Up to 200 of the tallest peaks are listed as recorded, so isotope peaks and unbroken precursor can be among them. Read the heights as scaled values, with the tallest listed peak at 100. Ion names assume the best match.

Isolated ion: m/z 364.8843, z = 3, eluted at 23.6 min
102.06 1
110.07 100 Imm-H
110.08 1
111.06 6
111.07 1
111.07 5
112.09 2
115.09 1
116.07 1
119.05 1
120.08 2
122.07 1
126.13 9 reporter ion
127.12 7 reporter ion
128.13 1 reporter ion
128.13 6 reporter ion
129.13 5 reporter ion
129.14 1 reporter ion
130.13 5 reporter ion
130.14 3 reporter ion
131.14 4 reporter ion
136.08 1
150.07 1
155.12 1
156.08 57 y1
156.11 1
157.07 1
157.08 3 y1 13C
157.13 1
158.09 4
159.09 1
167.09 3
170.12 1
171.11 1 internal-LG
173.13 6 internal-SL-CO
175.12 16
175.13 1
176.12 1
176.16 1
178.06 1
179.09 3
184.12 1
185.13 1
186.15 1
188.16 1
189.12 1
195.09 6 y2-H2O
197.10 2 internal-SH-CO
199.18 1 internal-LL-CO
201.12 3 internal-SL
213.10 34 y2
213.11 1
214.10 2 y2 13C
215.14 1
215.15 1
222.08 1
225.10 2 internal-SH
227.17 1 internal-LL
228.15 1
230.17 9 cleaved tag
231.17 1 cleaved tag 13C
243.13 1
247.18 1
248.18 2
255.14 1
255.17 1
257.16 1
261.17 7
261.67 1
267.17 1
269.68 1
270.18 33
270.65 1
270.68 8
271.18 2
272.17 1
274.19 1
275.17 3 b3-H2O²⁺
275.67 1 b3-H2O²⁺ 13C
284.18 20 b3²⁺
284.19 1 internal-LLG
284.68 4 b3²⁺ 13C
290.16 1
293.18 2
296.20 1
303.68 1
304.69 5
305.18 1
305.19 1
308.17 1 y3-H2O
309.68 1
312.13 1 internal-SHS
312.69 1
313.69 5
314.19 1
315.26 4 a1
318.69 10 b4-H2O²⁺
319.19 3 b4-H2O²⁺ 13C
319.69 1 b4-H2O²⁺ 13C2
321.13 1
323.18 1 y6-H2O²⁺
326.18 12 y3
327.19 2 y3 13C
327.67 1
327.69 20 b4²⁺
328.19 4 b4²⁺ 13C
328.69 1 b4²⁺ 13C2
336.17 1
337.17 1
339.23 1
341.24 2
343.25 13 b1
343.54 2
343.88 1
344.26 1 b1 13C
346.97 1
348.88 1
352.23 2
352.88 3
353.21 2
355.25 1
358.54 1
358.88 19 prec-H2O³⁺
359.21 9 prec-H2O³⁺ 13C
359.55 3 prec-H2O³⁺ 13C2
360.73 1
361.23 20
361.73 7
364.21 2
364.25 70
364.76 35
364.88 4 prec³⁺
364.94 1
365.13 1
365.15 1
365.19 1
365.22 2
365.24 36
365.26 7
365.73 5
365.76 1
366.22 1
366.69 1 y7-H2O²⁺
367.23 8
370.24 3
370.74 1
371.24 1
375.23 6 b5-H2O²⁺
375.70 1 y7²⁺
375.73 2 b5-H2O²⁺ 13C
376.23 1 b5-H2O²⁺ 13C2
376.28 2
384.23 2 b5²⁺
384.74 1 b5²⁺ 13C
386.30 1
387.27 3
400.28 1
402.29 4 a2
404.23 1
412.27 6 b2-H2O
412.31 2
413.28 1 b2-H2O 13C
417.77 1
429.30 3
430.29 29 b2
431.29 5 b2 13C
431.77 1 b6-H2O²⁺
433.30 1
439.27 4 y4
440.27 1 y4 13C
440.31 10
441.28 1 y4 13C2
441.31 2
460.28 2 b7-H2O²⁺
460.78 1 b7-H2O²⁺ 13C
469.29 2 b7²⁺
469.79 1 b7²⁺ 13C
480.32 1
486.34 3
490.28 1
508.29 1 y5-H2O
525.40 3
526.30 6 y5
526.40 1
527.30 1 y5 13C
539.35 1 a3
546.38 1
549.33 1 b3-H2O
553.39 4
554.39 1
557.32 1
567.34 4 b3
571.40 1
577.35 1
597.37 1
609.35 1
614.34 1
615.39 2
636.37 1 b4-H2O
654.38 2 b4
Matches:
#1 [TMT6plex]-ISHSLLGH (99%)
Molecular formula: C46[13C]4H82N13[15N]O13 | Share of listed intensity explained: 55% | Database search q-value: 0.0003 | Order not shown by the fragments: none

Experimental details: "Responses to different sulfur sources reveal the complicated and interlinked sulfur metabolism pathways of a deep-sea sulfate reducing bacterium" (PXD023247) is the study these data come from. The biological source of the sample is Oceanidesulfovibrio marinus. Conditions of this sample: run type: fraction series; strain: CS1; material: cells. Proteolytic enzyme: trypsin. These are HCD spectra acquired on Q Exactive Plus.